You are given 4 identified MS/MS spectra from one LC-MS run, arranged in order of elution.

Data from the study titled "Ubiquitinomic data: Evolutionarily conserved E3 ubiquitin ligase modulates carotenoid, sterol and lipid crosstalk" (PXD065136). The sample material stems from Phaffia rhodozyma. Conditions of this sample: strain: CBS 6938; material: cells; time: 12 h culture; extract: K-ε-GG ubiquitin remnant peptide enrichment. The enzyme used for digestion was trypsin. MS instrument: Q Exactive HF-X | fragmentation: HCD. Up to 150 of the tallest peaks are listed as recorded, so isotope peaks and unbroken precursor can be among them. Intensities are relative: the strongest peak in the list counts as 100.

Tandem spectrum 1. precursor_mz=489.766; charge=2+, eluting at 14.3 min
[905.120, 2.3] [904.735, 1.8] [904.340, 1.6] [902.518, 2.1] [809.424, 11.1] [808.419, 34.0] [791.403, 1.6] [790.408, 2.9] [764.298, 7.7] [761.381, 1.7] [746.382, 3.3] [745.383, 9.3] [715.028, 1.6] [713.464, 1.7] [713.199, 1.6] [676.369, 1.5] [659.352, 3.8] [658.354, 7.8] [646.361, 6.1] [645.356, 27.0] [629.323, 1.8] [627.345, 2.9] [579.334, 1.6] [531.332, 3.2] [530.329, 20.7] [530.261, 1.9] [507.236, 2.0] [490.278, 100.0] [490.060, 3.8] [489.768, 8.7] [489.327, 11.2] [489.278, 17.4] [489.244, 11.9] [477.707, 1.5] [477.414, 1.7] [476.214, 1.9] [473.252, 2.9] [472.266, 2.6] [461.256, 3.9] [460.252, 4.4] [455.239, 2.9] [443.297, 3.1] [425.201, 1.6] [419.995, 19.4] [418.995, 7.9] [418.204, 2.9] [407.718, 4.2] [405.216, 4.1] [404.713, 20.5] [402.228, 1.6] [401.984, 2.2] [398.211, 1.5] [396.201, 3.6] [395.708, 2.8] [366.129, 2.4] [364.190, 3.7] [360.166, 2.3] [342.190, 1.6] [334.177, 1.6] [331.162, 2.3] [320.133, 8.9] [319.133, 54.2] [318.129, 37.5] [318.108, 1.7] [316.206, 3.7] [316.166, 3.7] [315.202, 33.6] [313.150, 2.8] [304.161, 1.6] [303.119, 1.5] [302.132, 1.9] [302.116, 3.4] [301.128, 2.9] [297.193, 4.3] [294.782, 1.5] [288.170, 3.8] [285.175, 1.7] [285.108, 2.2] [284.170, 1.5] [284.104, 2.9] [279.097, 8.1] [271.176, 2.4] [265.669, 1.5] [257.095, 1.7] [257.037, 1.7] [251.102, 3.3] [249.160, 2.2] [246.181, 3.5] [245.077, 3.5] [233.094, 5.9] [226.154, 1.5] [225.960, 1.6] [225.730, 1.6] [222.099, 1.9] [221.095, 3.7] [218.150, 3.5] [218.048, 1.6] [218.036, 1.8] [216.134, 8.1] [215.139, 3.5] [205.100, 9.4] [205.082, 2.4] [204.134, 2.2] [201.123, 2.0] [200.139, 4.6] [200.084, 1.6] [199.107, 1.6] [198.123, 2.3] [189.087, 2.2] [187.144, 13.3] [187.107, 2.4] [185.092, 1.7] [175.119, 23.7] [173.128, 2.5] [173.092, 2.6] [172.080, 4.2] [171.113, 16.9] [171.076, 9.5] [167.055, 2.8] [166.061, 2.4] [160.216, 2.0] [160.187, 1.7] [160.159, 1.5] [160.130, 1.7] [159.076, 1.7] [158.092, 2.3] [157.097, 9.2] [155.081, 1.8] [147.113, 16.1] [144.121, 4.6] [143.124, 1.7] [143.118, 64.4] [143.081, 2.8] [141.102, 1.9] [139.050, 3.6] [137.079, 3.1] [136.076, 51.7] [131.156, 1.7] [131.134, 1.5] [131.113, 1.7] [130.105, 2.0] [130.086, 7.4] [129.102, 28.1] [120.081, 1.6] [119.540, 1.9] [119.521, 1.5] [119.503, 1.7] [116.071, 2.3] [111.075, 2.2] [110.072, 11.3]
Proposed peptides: {"GLYDSKPAK": "99%"}
Peak annotations: y1-H2O = 129.102, y1-NH3 = 130.086, y1-H2O iso1 = 130.105, Y immonium = 136.076, Y immonium iso1 = 137.079, a2 = 143.118, a2 iso1 = 144.121, y1 = 147.113, b2 = 171.113, SK-H2O internal = 198.123, y2-H2O = 200.139, y2-NH3 = 201.123, SK internal = 216.134, y2 = 218.150, KP internal = 226.154, YD-CO internal = 251.102, y5²⁺ = 265.669, YD internal = 279.097, y3-H2O = 297.193, DSK-H2O internal = 313.150, y3 = 315.202, b3-H2O = 316.166, y3 iso1 = 316.206, DSK internal = 331.162, b3 = 334.177, YDS internal = 366.129, y7-H2O²⁺ = 395.708, y7-NH3²⁺ = 396.201, y7²⁺ = 404.713, y7²⁺ iso1 = 405.216, y4 = 443.297, p²⁺ = 489.768, y5 = 530.329, y5 iso1 = 531.332, y6-H2O = 627.345, y6 = 645.356, y6 iso1 = 646.361, b7 = 761.381, y7-H2O = 790.408, y7 = 808.419, y7 iso1 = 809.424

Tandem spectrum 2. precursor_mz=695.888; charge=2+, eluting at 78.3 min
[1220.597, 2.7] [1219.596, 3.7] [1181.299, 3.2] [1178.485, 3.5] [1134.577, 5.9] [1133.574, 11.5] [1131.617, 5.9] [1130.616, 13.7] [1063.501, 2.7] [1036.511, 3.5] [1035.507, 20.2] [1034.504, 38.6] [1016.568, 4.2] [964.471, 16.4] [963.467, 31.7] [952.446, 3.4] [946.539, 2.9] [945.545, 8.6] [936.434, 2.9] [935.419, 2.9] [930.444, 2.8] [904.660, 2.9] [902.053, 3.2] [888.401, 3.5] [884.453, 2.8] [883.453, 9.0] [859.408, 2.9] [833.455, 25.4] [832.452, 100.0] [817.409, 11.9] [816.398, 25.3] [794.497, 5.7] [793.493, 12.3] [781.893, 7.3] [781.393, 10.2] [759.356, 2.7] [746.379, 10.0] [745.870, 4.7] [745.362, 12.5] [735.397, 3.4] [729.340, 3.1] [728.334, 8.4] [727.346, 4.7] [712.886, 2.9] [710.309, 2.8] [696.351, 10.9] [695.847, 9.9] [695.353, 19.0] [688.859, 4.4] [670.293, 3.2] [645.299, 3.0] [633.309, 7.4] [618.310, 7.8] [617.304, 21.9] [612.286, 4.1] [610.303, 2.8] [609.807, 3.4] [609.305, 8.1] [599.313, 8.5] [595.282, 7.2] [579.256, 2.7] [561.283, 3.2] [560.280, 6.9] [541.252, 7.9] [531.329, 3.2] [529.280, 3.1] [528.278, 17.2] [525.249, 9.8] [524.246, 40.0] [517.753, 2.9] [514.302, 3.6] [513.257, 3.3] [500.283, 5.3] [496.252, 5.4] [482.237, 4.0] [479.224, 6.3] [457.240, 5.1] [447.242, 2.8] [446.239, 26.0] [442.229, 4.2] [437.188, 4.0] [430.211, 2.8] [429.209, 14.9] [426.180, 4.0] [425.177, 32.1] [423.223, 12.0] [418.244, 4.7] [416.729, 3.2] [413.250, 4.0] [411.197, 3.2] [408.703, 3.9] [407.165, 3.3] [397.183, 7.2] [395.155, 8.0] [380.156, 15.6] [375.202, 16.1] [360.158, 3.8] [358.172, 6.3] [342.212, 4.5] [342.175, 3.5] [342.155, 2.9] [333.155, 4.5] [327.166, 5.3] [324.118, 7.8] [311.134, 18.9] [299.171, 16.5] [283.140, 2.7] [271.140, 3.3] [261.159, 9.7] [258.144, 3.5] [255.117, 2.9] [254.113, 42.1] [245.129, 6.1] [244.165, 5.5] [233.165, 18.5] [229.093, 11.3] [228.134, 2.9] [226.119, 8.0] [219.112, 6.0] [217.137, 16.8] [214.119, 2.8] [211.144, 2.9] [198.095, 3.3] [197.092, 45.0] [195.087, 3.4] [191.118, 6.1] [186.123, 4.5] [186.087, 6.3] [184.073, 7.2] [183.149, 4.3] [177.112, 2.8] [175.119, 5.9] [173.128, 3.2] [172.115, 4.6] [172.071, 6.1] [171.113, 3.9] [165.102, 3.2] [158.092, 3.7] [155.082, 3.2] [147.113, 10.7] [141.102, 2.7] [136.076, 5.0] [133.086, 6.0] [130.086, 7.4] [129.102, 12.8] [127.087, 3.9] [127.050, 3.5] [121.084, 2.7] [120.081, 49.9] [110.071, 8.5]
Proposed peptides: {"FINALPTASLTSR": "99%"}
Peak annotations: F immonium = 120.081, F immonium iso1 = 121.084, y1-NH3 = 158.092, y1 = 175.119, a2 = 233.165, b2 = 261.159, INA internal = 299.171, b3-NH3 = 358.172, b3 = 375.202, y8²⁺ = 416.729, a4 = 418.244, b4-NH3 = 429.209, b4-NH3 iso1 = 430.211, b4 = 446.239, b4 iso1 = 447.242, y7 = 735.397, y8 = 832.452, y8 iso1 = 833.455, y10 = 1016.568, y11 = 1130.616, y11 iso1 = 1131.617

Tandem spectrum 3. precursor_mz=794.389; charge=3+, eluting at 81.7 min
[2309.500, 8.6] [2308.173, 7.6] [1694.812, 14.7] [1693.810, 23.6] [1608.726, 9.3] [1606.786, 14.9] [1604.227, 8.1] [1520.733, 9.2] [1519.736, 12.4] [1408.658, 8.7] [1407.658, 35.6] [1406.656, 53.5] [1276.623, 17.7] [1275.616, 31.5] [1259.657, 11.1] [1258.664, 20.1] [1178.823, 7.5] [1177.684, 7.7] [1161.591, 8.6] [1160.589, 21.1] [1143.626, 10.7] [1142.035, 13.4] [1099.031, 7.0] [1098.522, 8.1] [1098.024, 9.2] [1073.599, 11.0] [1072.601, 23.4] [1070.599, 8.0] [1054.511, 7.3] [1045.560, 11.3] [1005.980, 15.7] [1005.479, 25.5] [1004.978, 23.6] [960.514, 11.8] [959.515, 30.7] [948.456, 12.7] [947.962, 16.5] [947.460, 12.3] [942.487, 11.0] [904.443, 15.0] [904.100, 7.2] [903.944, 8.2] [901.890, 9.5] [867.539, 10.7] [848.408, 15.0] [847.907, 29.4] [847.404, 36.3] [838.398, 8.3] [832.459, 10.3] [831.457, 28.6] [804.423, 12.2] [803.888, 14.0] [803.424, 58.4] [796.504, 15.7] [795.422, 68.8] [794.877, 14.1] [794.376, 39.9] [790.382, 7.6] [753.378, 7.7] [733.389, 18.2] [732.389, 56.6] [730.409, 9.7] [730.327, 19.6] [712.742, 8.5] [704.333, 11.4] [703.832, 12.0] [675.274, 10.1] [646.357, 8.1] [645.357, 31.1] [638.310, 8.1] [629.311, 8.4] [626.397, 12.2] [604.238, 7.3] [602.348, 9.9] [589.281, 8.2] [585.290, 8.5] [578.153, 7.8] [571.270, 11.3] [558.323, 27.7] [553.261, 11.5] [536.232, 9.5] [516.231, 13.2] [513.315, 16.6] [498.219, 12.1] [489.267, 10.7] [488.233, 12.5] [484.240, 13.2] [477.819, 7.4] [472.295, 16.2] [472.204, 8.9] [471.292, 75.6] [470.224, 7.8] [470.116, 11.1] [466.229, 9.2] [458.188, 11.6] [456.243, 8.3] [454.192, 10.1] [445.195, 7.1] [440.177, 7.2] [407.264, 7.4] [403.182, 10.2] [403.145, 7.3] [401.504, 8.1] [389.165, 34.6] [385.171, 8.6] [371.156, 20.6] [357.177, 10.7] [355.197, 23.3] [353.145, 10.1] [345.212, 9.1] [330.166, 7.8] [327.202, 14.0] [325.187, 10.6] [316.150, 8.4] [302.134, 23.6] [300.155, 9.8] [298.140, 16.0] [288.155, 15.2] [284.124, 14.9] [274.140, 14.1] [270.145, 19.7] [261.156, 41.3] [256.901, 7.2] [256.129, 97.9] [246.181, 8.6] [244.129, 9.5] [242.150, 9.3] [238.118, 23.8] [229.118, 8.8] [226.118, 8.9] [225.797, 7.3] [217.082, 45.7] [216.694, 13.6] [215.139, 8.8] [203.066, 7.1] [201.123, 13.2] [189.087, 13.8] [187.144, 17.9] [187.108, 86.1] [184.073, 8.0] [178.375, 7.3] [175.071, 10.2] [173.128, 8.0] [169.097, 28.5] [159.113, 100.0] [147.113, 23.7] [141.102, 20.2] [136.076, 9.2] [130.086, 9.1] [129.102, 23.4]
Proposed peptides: {"VSSVDSISSIMDDK[GG]ASSSPLNK": "99%"}
Peak annotations: y1-H2O = 129.102, y1-NH3 = 130.086, y1 = 147.113, a2 = 159.113, b2-H2O = 169.097, SI-CO internal = 173.128, SS internal = 175.071, b2 = 187.108, SI internal = 201.123, DS internal = 203.066, y2-NH3 = 244.129, b3-H2O = 256.129, y2 = 261.156, SIS-H2O internal = 270.145, b3 = 274.140, SVD-H2O internal = 284.124, SIS internal = 288.155, DSI-H2O internal = 298.140, SVD internal = 302.134, DSI internal = 316.150, PLN internal = 325.187, b4-H2O = 355.197, SSVD internal = 389.165, DSIS internal = 403.182, b5-H2O = 470.224, y4 = 471.292, y4 iso1 = 472.295, b5 = 488.233, y5 = 558.323, MDDK[GG] internal = 604.238, y11-H2O²⁺ = 629.311, y11²⁺ = 638.310, y6 = 645.357, y6 iso1 = 646.357, y12²⁺ = 703.832, y12²⁺ iso1 = 704.333, y7 = 732.389, y7 iso1 = 733.389, y8 = 803.424, y14²⁺ = 803.888, y8 iso1 = 804.423, y15-H2O²⁺ = 838.398, y15²⁺ = 847.404, y15²⁺ iso1 = 847.907, y15²⁺ iso2 = 848.408, y16²⁺ = 903.944, y16²⁺ iso1 = 904.443, y17²⁺ = 947.460, y17²⁺ iso1 = 947.962, y17²⁺ iso2 = 948.456, y18²⁺ = 1004.978, y18²⁺ iso1 = 1005.479, y18²⁺ iso2 = 1005.980, y9 = 1045.560, y19²⁺ = 1054.511, y20²⁺ = 1098.024, y20²⁺ iso1 = 1098.522, y20²⁺ iso2 = 1099.031, y10 = 1160.589, y10 iso1 = 1161.591, y11 = 1275.616, y11 iso1 = 1276.623, y12 = 1406.656, y12 iso1 = 1407.658, y12 iso2 = 1408.658, y13 = 1519.736, y13 iso1 = 1520.733, y14 = 1606.786, y15 = 1693.810, y15 iso1 = 1694.812

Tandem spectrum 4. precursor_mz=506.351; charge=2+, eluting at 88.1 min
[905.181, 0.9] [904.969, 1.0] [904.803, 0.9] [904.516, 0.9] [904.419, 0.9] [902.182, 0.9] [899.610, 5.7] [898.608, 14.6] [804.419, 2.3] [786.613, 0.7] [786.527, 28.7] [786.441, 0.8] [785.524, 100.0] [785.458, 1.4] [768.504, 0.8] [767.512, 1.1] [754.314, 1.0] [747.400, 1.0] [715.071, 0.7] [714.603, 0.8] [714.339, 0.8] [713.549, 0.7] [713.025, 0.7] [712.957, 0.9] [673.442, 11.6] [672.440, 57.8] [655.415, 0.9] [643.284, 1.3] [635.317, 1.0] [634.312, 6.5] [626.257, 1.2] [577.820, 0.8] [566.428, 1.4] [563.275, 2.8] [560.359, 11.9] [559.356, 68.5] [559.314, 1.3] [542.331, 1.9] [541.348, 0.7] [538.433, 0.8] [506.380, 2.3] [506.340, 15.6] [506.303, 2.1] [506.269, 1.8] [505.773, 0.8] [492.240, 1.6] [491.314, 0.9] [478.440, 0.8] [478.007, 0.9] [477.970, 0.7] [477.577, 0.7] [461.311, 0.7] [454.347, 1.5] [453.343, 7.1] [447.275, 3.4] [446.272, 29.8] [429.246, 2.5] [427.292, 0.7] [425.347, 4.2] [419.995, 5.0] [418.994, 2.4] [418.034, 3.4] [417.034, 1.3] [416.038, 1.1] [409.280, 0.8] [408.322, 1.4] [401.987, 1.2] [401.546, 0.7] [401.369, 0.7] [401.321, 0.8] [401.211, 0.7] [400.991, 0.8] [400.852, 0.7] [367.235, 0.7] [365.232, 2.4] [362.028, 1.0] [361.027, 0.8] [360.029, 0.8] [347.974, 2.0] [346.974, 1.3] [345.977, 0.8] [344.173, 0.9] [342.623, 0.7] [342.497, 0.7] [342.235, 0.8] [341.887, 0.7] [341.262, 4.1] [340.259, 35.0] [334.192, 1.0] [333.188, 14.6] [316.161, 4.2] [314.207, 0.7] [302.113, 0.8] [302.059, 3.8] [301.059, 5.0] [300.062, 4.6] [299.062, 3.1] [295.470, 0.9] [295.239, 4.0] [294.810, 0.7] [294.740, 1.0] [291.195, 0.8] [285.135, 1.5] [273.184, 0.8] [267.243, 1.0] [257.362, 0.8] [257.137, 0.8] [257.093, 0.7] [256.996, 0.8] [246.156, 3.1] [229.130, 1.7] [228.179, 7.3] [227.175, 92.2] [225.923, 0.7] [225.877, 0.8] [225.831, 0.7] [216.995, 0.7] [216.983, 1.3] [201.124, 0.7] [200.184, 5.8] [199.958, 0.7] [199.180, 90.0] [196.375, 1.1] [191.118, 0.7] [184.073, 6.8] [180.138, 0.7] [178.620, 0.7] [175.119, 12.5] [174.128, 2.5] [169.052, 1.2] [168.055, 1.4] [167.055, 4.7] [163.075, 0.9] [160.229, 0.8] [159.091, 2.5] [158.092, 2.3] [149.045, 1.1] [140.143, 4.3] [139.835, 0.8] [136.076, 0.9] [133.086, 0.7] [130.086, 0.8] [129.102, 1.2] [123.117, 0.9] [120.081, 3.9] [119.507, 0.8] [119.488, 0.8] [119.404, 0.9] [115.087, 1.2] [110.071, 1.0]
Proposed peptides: {"ILLILLSAR": "99%"}
Peak annotations: y1-NH3 = 158.092, y1 = 175.119, a2 = 199.180, a2 iso1 = 200.184, LS internal = 201.124, b2 = 227.175, b2 iso1 = 228.179, y2-NH3 = 229.130, y2 = 246.156, LLS internal = 314.207, y3-NH3 = 316.161, y3 = 333.188, y3 iso1 = 334.192, b3 = 340.259, b3 iso1 = 341.262, a4 = 425.347, ILLS internal = 427.292, y4-NH3 = 429.246, y4 = 446.272, y4 iso1 = 447.275, b4 = 453.343, b4 iso1 = 454.347, a5 = 538.433, y5-H2O = 541.348, y5-NH3 = 542.331, y5 = 559.356, y5 iso1 = 560.359, b5 = 566.428, y6-NH3 = 655.415, y6 = 672.440, y6 iso1 = 673.442, y7-H2O = 767.512, y7-NH3 = 768.504, y7 = 785.524, y7 iso1 = 786.527, y8 = 898.608, y8 iso1 = 899.610